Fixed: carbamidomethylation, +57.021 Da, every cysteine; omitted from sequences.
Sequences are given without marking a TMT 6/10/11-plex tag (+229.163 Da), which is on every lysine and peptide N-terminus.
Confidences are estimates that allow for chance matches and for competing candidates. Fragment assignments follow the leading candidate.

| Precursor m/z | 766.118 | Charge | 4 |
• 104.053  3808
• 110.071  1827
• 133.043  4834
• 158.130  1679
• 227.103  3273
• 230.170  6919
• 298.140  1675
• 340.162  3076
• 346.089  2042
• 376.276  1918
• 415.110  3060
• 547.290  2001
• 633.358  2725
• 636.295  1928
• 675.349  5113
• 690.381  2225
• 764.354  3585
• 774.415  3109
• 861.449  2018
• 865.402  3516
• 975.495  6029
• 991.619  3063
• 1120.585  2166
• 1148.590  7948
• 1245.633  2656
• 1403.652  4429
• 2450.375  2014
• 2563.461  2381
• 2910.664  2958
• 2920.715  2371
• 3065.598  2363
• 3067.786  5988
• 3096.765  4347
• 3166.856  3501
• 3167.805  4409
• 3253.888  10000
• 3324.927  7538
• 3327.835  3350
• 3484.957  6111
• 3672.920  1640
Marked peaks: 636.30 is y6, 764.35 is y8 +GA, 865.40 is y9 +T, 1403.65 is y15, 547.29 is b2 +WM, 675.35 is b3 +Q, 774.42 is b4 +V, 861.45 is b5 +S, 975.50 is b6 +N, 298.14 is int PEA, 340.16 is int PGGQ, 104.05 is imm(M), 230.17 is intact tag
Candidate sequences: {"WMQVSNPEAGETVPGGQAQTGASTESGR": 0.90}
Mods: only the fixed ones | Calculated mass: 3060.4410 Da | Cleavages seen: 9 of 27 | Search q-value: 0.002 | From protein: Cornulin (CRNN, Q9UBG3) | Protein's organism: Homo sapiens | Stretches of unproven order: W1-M2, P7-V13, P14-Q19, G21-A22, S23-R28

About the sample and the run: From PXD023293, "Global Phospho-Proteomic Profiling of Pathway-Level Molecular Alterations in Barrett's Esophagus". Origin (species): Homo sapiens. The sample: material: esophageal biopsy; multiplexed: Barrett's esophagus, paired adjacent normal and non-Barrett's control biopsies. enzyme=trypsin. Spectra were acquired on Q Exactive HF-X. Fragments with a clear isotope pattern were recalculated as singly charged ions.